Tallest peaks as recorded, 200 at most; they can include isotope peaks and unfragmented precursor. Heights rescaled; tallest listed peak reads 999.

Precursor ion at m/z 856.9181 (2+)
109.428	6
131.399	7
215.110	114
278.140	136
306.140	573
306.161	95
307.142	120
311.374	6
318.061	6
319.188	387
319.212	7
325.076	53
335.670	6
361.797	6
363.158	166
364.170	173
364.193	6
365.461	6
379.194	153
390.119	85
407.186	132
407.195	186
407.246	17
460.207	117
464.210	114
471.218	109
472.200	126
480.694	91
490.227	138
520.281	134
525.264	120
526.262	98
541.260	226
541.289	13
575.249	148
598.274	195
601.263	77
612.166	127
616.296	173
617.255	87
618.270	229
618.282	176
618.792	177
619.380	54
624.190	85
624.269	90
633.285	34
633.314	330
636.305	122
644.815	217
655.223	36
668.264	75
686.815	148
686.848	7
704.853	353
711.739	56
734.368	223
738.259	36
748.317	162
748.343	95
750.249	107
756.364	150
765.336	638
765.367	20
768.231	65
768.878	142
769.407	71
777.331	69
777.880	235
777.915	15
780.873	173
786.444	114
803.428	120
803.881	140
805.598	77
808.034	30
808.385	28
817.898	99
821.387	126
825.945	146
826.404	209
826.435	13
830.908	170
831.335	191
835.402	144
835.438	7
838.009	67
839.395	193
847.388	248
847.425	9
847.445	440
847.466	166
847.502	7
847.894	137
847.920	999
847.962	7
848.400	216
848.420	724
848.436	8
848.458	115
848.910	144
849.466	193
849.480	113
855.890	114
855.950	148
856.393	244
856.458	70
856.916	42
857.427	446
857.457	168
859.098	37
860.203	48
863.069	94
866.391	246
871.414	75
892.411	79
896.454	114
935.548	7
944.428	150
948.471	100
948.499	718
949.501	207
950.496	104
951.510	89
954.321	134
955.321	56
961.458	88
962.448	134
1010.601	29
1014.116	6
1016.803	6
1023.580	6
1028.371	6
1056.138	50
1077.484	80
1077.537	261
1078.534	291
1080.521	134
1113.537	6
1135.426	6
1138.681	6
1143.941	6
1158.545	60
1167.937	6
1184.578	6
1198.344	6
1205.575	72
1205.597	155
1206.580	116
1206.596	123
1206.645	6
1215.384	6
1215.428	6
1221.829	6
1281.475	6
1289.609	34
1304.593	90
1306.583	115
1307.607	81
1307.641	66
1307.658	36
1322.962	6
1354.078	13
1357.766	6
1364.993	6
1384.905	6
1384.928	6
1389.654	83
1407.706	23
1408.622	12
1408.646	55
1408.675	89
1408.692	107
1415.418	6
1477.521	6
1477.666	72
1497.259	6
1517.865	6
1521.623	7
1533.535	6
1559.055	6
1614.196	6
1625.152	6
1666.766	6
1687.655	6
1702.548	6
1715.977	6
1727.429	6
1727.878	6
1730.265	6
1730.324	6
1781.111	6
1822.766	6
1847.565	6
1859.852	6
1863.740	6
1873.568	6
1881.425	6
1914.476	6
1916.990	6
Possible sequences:
  [+57.0215]-TFTTQETITNAETAK, 85%
  anything else, 15%
Molecular formula: C72H117N19O29; Calculated monoisotopic mass: 1711.8265 Da; Error: -2.8 ppm; Explained intensity: 41%; Cleavages seen: 9 of 14; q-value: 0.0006; Observed mass: 1711.822 Da
Fragment assignments: y6 (633.31) | y7 (734.37) | y8 (847.45) | y9 (948.50) | y10 (1077.54) | y11 (1205.60) | y13 (1407.71) | y14(2+) (777.88) | b2 (306.14) | b3 (407.20) | b5 (636.31) | b6 (765.34) | b7 (866.39) | b9 (1080.52) | y6-17 (616.30) | y12-17 (1289.61) | y12-18(2+) (644.82) | y13-18 (1389.65) | y14-18(2+) (768.88) | b4-18 (490.23) | b5-18 (618.28) | b6-17 (748.32) | b8-18 (961.46) | b8-17 (962.45) | b13-18 (1477.67) | a3 (379.19) | precursor-18(2+) (847.92) | precursor(2+) (856.92) | b2+i (307.14) | precursor-18(2+)+i (848.42) | y9+i (949.50) | y9+2i (950.50) | y10+i (1078.53) | y11+i (1206.60)

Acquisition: Origin (species): Mus musculus. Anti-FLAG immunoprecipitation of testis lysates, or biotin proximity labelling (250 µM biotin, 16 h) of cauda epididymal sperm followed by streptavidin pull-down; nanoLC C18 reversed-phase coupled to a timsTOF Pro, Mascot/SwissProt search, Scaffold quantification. Recorded for this sample: method: nanoLC-MS/MS, timsTOF Pro. The proteins were cleaved with trypsin.